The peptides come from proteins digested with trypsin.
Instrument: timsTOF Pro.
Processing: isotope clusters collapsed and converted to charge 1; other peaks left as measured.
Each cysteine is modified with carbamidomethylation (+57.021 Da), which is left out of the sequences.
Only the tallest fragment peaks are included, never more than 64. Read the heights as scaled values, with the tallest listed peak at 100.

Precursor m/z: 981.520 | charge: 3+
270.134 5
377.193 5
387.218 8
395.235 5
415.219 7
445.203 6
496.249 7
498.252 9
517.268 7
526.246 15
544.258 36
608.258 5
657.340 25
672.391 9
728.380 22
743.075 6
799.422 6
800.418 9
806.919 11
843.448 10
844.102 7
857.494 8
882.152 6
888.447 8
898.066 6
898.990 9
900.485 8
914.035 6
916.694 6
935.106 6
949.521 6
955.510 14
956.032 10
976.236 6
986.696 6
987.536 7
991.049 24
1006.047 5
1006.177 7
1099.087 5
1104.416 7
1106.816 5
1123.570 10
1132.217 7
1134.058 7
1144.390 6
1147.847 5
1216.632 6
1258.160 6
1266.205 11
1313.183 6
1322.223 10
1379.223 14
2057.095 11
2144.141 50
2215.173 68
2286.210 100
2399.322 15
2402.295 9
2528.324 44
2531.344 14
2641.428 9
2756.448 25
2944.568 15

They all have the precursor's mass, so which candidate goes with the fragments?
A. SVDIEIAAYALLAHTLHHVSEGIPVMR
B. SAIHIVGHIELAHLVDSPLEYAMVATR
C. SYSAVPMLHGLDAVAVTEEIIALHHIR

SVDIEIAAYALLAHTLHHVSEGIPVMR, listed as A.

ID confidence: secure
Peak annotations:
387.218	y3-H2O
415.219	b4
526.246	b5-H2O
544.258	b5
657.340	b6
672.391	y6
728.380	b7
799.422	b8
806.919	y14++
888.447	y8
898.990	y16++
955.510	y17++
987.536	y9
991.049	y18++
1099.087	y20-H2O++
2144.141	y19
2215.173	y20
2286.210	y21
2399.322	y22
2528.324	y23
2641.428	y24
2756.448	y25